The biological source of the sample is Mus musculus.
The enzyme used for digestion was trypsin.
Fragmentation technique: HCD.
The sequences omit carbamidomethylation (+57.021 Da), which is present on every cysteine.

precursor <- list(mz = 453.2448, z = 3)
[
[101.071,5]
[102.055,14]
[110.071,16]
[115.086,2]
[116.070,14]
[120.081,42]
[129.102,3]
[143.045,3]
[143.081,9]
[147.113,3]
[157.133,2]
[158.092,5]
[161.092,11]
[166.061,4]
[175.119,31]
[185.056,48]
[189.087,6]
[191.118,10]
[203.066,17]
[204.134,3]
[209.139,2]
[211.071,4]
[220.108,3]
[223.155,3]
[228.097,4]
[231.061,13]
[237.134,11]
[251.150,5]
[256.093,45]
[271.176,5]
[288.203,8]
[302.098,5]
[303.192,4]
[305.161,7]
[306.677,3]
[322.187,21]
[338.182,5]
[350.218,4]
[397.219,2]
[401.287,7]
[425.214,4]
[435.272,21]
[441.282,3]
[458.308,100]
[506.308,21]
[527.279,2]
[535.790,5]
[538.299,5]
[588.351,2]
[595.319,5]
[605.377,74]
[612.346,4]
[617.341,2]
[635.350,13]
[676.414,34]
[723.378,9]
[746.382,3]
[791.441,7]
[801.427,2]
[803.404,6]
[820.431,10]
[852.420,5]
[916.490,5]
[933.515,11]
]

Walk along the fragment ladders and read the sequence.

From precursor m/z 453.2448 and charge 3+, the neutral mass comes to 1356.713 Da.

y ladder from the C-terminus, baseline water + proton = 19.018:
y1 175.119: +156.101 = R
y2 322.187: +147.068 = F
y3 435.272: +113.085 = L/I
y4 506.308: +71.036 = A
y5 635.350: +129.042 = E
y7 820.431: +185.081 = tentatively A + N, or G + Q, order unknown
y8 933.515: +113.084 = L/I
Interval from the last y ion to the full peptide (MH+): 424.20 = residues not identified by this step

The b ladder begins at 1.007 (a proton) and is read from the N-terminus:
b2 189.087: +188.080 = tentatively G + M, or S + T, order unknown
b4 425.214: +236.127 = tentatively H + V, order unknown
b5 538.299: +113.085 = L/I
b6 595.319: +57.020 = G
b7 723.378: +128.059 = Q
b8 852.420: +129.042 = E

These singly charged ions give only part of the sequence: [gap 188.080][gap 236.127]LGQEALFR. Any L could be I.

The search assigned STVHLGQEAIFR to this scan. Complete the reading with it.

Gap 188.080 -> ST (188.080)
Gap 236.127 -> VH (236.127)
Peptide mass: 1356.715 Da (calculated).

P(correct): 99%
Annotation: 175.12 (y1); 322.19 (y2); 435.27 (y3); 506.31 (y4); 635.35 (y5); 820.43 (y7); 933.52 (y8); 535.79 (y9++); 189.09 (b2); 425.21 (b4); 538.30 (b5); 595.32 (b6); 723.38 (b7); 852.42 (b8); 158.09 (y1-NH3); 305.16 (y2-NH3); 617.34 (y5-H2O); 746.38 (y6-NH3); 803.40 (y7-NH3); 916.49 (y8-NH3); 527.28 (y9-NH3++); 161.09 (a2); 397.22 (a4); 338.18 (TVH internal); 350.22 (VHL internal); 101.07 (immonium Q); 102.06 (immonium E); 110.07 (immonium H); 120.08 (immonium F)